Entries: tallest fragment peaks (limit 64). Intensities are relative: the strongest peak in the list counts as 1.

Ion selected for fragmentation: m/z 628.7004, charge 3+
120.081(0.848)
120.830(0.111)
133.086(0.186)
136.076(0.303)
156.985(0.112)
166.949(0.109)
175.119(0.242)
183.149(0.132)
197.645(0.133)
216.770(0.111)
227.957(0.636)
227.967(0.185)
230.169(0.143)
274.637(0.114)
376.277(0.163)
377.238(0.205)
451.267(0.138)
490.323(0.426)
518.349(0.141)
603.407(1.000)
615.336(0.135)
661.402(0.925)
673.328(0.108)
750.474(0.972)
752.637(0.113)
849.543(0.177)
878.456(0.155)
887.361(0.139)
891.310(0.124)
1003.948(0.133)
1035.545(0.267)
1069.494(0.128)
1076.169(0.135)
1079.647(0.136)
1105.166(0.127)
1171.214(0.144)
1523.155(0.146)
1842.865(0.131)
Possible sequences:
  [TMT6plex]-FLLFVSSAEPILYR, 0.99
Mods: a TMT 6/10/11-plex tag on the N-terminus
Formula: C89[13C]4H143N18[15N]O22
Monoisotopic mass: 1883.0760 Da
Precursor mass error: +1.8 ppm
Intensity explained: 59%
Species: Drosophila melanogaster
Residues whose order the peaks leave open: S6-E9, P10-I11, L12-Y13
Peak assignments:
immonium F: 120.081
immonium Y: 136.076
y1+: 175.119
tag ion: 230.169
b1+: 377.238
y3+: 451.267
b2+: 490.323
b3+: 603.407
y5+: 661.402
b4+: 750.474
b5+: 849.543
y9+: 1035.545

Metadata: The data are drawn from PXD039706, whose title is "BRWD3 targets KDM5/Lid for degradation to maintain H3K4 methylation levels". Origin (species): Drosophila melanogaster. Proteins were subjected to digestion with trypsin. The measurements used Orbitrap Fusion as the mass spectrometer and HCD for fragmentation.